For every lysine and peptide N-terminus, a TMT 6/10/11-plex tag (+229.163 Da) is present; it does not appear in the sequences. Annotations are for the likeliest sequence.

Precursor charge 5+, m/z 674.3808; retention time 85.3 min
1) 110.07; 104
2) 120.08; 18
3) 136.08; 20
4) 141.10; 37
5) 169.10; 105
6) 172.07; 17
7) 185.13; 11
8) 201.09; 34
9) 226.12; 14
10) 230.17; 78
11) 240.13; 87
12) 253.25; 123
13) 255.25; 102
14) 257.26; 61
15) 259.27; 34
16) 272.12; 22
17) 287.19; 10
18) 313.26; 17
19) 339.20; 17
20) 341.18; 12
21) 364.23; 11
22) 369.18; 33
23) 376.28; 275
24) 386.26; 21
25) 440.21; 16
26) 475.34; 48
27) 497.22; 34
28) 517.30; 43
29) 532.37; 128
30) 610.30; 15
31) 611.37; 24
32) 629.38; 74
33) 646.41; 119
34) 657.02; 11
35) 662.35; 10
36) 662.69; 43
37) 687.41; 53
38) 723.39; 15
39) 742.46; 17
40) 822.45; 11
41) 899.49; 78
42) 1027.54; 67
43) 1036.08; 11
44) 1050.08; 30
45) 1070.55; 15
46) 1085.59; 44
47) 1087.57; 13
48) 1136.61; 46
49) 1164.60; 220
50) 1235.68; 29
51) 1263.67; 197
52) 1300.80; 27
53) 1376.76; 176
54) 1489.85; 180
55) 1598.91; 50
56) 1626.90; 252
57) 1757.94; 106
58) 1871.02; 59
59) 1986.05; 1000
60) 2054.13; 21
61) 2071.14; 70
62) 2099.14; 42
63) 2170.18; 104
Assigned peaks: 376.28 y1, 475.34 y2, 532.37 y3, 646.41 y4, 287.19 b1, 386.26 b2, 517.30 b3, 687.41 b5, 899.49 b7, 1027.54 b8, 1164.60 b9, 1263.67 b10, 1376.76 b11, 1489.85 b12, 1626.90 b13, 1757.94 b14, 1871.02 b15, 1986.05 b16, 662.69 b16^3, 2099.14 b17, 1050.08 b17^2, 2170.18 b18, 1085.59 b18^2, 629.38 y4-NH3, 742.46 y5-NH3, 1136.61 a9, 1235.68 a10, 1598.91 a13, 2071.14 a17, 141.10 AP-CO internal, 169.10 AP internal, 172.07 NG internal, 185.13 IA internal, 201.09 AE internal, 240.13 APA internal, 272.12 AAE internal, 364.23 ILH internal, 369.18 PAAE internal, 440.21 PAAEA internal, 497.22 HMLD internal, 110.07 immonium H, 230.17 whole tag
Sequence: GVMLGPDQHVILHMLDIAPAAEALNGVK
P(correct): 0.99
Modifications: only the fixed ones; Chemical formula: C145[13C]8H253N37[15N]2O41S2; Source protein: Malate dehydrogenase (KIW84_063608, A0A9D5A7Y5); Protein positions: 28-55; Organism: Pisum sativum; Order not shown by the fragments: L4-G5, P6-D7, P19-L24

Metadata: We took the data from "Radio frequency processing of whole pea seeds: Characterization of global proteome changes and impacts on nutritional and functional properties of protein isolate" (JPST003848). The sample is from Lathyrus oleraceus subsp. oleraceus. The protease here was trypsin. Note that the instrument was Q Exactive.